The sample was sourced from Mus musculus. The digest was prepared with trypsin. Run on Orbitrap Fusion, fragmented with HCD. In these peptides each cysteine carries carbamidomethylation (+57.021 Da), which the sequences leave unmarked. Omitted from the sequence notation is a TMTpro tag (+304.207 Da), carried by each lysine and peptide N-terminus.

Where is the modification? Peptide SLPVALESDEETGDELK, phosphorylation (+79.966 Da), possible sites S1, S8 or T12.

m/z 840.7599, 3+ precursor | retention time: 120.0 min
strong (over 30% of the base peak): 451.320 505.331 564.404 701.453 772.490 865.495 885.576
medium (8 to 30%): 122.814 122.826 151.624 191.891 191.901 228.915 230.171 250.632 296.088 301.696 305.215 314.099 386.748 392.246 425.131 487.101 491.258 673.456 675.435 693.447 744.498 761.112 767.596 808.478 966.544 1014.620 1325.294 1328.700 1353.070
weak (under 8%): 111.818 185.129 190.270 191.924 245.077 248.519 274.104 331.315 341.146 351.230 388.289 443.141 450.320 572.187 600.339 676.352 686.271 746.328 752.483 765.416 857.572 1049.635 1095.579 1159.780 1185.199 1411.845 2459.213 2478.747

The modified site is S8, giving SLPVALES[Phospho]DEETGDELK. Fits S8, not T12: y6 at 966.544 and y7 at 1095.579. Take b2 at 505.331, b4 at 701.453 and b5 at 772.490: this evidence fits S8 and not S1.

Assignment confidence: 99%
Assignments:
185.13 int AL
245.08 int DE
274.10 int TGD
305.22 whole tag
392.25 b1
451.32 y1
505.33 b2
564.40 y2
673.46 a4
675.44 y3-H2O
693.45 y3
701.45 b4
744.50 a5
772.49 b5
808.48 y4
865.50 y5
885.58 b6
966.54 y6
1014.62 b7
1095.58 y7